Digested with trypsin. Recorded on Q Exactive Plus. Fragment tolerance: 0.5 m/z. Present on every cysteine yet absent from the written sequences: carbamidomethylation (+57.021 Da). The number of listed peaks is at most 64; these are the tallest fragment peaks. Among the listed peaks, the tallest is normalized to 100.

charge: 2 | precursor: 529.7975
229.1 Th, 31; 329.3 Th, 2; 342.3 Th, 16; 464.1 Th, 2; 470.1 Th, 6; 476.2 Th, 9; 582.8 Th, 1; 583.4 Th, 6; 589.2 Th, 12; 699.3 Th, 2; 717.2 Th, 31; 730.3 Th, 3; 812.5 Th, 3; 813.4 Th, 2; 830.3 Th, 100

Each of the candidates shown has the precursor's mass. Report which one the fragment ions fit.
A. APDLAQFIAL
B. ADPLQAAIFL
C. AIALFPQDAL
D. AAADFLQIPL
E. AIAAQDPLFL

D, namely AAADFLQIPL. Tally of matched b and y ions: 0 for A, 0 for B, 0 for C, 10 for D and 0 for E.

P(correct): 0.99
Assignments: y2 at 229.1, y3 at 342.3, y4 at 470.1, y5 at 583.4, y6 at 730.3, b5 at 476.2, b6 at 589.2, b7 at 717.2, b8 at 830.3, b7-H2O at 699.3, b8-H2O at 812.5